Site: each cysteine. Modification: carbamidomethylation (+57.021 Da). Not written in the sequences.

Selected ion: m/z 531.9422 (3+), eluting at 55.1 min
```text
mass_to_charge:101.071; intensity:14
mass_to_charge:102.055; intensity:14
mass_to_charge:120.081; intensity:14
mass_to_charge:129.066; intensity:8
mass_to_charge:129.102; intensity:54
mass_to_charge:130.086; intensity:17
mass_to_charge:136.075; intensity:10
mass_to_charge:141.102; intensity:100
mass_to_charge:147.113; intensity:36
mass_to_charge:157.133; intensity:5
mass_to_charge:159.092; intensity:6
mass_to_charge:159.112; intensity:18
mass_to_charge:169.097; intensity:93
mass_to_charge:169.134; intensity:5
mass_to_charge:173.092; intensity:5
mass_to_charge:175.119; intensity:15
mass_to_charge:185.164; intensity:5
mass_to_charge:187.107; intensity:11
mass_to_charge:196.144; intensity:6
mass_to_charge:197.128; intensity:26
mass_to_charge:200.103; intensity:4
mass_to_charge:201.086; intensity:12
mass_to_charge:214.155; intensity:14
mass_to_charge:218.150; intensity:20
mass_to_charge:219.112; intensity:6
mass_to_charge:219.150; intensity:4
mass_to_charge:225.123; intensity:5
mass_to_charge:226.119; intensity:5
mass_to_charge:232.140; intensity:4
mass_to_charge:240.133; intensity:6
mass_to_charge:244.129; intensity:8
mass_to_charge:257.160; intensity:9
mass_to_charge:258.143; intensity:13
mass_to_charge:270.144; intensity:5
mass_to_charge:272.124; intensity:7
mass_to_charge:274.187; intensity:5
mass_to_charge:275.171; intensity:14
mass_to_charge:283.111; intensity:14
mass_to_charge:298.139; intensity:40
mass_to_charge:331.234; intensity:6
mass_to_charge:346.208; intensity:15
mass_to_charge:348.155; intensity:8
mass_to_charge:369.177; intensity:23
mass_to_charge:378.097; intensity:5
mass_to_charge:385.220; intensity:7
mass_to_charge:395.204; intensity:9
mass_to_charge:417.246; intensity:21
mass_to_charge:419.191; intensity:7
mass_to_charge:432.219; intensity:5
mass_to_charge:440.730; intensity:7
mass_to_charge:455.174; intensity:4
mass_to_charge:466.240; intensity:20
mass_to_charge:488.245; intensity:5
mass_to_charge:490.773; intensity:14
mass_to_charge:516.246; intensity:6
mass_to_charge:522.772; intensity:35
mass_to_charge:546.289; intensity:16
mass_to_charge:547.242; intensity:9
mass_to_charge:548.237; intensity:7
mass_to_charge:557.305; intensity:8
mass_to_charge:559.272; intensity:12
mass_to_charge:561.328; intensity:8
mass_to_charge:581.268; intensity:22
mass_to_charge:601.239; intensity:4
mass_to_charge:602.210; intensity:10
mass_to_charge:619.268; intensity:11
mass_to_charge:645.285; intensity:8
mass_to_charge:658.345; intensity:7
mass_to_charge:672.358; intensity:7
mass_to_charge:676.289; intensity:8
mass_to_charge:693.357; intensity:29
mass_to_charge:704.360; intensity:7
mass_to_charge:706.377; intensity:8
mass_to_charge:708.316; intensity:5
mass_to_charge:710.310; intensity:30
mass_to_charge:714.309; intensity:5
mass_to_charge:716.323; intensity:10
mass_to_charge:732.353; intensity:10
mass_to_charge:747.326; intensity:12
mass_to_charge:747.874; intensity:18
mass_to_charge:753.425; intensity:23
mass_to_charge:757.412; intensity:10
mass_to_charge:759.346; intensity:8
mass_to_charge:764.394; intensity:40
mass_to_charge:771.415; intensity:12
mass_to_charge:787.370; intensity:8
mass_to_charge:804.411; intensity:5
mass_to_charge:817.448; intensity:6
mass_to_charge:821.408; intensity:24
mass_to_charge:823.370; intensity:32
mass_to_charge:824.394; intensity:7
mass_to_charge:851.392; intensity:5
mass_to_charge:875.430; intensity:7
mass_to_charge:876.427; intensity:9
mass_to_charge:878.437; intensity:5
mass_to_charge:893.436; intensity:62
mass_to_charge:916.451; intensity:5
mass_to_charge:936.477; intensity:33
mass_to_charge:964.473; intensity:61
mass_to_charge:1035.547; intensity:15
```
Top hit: VSEDKVLIEDAGYR (high)
Calculated monoisotopic mass: 1592.8046 Da
Backbone bonds with an ion: 9 of 13
Protein match: Multifunctional fusion protein (bioA, A0A415N1S5)
Protein's organism: Bacteroides intestinalis
Order not fixed by the main ion series: E3-K5, G12-Y13
Peak labels: 169.097 b2-H2O, 298.139 b3-H2O, 936.477 y8, 710.310 y6, 581.268 y5, 466.240 y4, 747.874 y13²⁺, 159.112 a2, 175.119 y1, 1035.547 y9, 102.055 immonium E, 559.272 b5, 187.107 b2, 136.075 immonium Y, 395.204 y3, 704.360 y12²⁺, 658.345 b6
Looks chimeric with: AMREMILAEDAEGR (3+), giving 232.140 y2, 432.219 y4, 619.268 b5, 676.289 y6, 732.353 b6, 747.326 y7

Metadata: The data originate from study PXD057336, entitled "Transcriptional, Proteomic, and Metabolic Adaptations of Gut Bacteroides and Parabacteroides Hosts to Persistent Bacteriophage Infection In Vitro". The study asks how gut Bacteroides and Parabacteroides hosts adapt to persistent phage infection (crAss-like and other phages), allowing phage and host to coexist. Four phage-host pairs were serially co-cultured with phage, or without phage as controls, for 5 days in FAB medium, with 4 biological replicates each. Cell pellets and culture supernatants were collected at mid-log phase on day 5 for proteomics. Pellets and lyophilized supernatants were lysed in SDS/TEAB, reduced with DTT, alkylated with IAA and trypsin-digested on S-Trap columns. 1D nanoLC-MS/MS ran on a 75 cm C18 column with a 140 min gradient on an Orbitrap Exploris 480, top-15 DDA. The proteins were cleaved with trypsin. Fragmentation by HCD; spectra measured on Orbitrap Exploris 480.